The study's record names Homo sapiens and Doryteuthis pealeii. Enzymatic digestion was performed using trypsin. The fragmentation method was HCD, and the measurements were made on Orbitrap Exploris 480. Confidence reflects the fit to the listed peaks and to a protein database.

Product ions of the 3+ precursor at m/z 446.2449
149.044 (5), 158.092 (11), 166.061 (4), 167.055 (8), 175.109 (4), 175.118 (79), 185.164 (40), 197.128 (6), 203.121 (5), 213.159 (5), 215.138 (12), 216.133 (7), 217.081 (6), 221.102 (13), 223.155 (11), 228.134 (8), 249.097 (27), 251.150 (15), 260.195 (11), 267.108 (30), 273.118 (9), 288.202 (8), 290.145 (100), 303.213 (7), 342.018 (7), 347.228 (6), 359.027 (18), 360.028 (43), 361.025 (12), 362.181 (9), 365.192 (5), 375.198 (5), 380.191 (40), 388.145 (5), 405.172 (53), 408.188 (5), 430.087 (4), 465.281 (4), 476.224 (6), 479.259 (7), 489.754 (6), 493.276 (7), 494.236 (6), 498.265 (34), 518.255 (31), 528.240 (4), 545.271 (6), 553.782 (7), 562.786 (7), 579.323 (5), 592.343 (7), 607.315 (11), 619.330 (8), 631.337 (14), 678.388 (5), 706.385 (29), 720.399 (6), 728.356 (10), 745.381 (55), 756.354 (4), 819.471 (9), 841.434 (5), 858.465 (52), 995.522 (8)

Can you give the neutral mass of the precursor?
1335.713 Da, obtained as 3 × (m/z − 1.00728).

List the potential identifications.
VLEHLNLIDDR - very high, 99%

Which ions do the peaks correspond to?
| m/z | ion |
|---|---|
| 175.118 | y1 +R |
| 290.145 | y2 +D |
| 405.172 | y3 +D |
| 518.255 | y4 +I |
| 631.337 | y5 +L |
| 745.381 | y6 +N |
| 858.465 | y7 +L |
| 995.522 | y8 +H |
| 498.265 | y8^2 |
| 562.786 | y9^2 +E |
| 619.330 | y10^2 +L |
| 213.159 | b2 +VL |
| 479.259 | b4 +EH |
| 592.343 | b5 +L |
| 706.385 | b6 +N |
| 819.471 | b7 +L |
| 158.092 | y1-NH3 |
| 273.118 | y2-NH3 |
| 388.145 | y3-NH3 |
| 728.356 | y6-NH3 |
| 841.434 | y7-NH3 |
| 489.754 | y8-NH3^2 |
| 553.782 | y9-H2O^2 |
| 185.164 | a2 |
| 678.388 | a6 |
| 223.155 | internal HL-CO |
| 228.134 | internal LN |
| 249.097 | internal EH-H2O |
| 251.150 | internal HL |
| 267.108 | internal EH |
| 362.181 | internal LEH-H2O |
| 365.192 | internal HLN |
| 380.191 | internal LEH |
| 493.276 | internal LEHL |
| 494.236 | internal EHLN |

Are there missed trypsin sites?
None were missed.

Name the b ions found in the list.
b2, b4, b5, b6 and b7.

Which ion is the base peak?
The ion y2 accounts for m/z 290.145: the last 2 residues (DR), charge 1+.